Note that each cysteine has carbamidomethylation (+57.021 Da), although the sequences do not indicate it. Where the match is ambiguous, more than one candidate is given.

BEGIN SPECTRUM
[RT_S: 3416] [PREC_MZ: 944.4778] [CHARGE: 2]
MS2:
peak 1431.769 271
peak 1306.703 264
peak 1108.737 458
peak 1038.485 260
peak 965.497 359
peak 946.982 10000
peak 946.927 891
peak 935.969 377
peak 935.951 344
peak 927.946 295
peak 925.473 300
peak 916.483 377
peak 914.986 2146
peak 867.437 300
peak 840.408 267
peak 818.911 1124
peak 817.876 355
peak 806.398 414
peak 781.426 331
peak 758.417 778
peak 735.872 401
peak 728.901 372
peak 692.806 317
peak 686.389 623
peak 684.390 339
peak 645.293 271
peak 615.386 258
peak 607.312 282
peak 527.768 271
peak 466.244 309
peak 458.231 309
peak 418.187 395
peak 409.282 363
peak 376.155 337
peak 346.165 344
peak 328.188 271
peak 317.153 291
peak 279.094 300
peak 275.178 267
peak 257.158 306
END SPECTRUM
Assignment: KAQDSSLHM[Oxidation]PERAVFR, probability 15% or [Delta:H(2)C(2)]-IYDAQNELSAATHLTSK, probability 10% or other, probability 75%
Precursor neutral mass: 1886.941 Da
Identified fragments under the best match: prec-17^2 = 935.97; b8 = 867.44

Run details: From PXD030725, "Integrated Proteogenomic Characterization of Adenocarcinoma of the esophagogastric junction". Organism of origin: Homo sapiens. Protein digestion was performed with trypsin. Run on autoflex.